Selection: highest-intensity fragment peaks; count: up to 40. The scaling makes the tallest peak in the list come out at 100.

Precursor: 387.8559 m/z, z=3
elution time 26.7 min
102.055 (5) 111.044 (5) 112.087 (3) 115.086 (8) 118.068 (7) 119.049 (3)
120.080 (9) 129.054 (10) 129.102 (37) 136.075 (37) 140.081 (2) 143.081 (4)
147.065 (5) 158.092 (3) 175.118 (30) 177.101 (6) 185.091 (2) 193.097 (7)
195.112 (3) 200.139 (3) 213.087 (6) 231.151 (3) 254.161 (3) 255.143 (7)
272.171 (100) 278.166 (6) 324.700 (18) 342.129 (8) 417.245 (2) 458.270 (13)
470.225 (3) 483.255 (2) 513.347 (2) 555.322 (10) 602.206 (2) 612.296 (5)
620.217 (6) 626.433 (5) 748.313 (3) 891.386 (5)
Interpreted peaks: 175.12 = y1 | 272.17 = y2 | 891.39 = y7 | 143.08 = b2 | 483.26 = b5 | 612.30 = b6 | 158.09 = y1-17 | 254.16 = y2-18 | 255.14 = y2-17 | 115.09 = a2 | 185.09 = PD-28 internal | 200.14 = AK internal | 213.09 = PD internal | 342.13 = PDE internal | 470.23 = KPDE internal | 620.22 = PDEYD internal | 102.06 = imm(E) | 112.09 = imm(R-17) | 136.08 = imm(Y)
Possible sequences: {"AAKPDEYDPR": 0.99}
Modified residues: none; Formula: C50H76N14O18; Calculated mass: 1160.5462 Da; Explained intensity: 60%; Bonds covered: 6 of 9; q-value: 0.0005; From protein: Probable fructose-bisphosphate aldolase (fbaA, P13243); Organism: Bacillus subtilis; Order not shown by the fragments: P4-D5, Y7-D8

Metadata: Species sampled: Bacillus subtilis subsp. subtilis str. 168. Conditions of this sample: strain: 168 trp+; material: cells (intracellular proteins); extract: Lys-C digest; method: Q Exactive, HCD. Note that fragmentation was by HCD.